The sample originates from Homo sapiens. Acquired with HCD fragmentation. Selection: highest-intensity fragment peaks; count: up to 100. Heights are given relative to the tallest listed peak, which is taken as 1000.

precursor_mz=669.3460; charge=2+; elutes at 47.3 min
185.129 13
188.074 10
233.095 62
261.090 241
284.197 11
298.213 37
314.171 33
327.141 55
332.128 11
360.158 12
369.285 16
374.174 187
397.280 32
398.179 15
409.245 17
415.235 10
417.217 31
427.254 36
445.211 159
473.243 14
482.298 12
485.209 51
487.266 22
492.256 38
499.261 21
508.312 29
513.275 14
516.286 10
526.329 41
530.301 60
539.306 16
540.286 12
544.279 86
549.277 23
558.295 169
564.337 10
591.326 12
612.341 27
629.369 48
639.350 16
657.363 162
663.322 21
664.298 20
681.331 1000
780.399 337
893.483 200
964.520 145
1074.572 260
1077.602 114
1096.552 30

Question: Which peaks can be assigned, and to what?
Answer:
int LA	185.13
a2	233.10
b2	261.09
int ALV	284.20
int LAL	298.21
int ELA	314.17
y3	327.14
b3	374.17
int LALV	397.28
y4	398.18
a4	417.22
int ELAL	427.25
b4	445.21
y5	485.21
int PVSAH	492.26
y11-H2O 2+	530.30
y11 2+	539.31
b5-H2O	540.29
int PVSAHG	549.28
b5	558.30
a6	629.37
b6-H2O	639.35
b6	657.36
y7-H2O	663.32
y7-NH3	664.30
y7	681.33
y8	780.40
y9	893.48
y10	964.52
y11	1077.60

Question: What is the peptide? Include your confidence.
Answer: {"MELALVPVSAHGN": "near certain"}